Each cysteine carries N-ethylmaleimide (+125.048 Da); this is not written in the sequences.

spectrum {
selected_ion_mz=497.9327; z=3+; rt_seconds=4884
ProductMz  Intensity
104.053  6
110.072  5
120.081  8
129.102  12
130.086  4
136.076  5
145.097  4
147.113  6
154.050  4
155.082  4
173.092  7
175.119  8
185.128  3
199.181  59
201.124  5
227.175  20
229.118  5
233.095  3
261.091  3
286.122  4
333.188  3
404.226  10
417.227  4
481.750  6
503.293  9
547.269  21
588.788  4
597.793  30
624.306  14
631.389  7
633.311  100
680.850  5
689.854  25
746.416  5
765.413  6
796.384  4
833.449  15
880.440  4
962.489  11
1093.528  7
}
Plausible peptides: {"LLATMESDKVAASR": "99%"}
Calculated mass: 1490.7763 Da | Precursor mass error: -0.0 ppm | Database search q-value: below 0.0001 | Protein match: RE72291p (GM130, Q8IGK8) | Location: 458-471 | Species: Drosophila melanogaster
Assigned peaks: 104.053 Imm-M, 145.097 int AT-CO, 155.082 int AT-H2O, 173.092 int AT, 175.119 y1, 185.128 int LA, 199.181 a2, 227.175 b2, 233.095 int TM, 261.091 int ME, 333.188 y3, 404.226 y4, 417.227 y8^2, 481.750 y9^2, 503.293 y5, 547.269 y10^2, 588.788 y11-H2O^2, 597.793 y11^2, 624.306 y12-H2O^2, 631.389 y6, 633.311 y12^2, 680.850 y13-H2O^2, 689.854 y13^2, 746.416 y7, 833.449 y8, 962.489 y9, 1093.528 y10

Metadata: The sample analysed here came from Drosophila melanogaster. Proteolytic enzyme: trypsin. Note that the data were acquired on Q Exactive Plus with HCD fragmentation.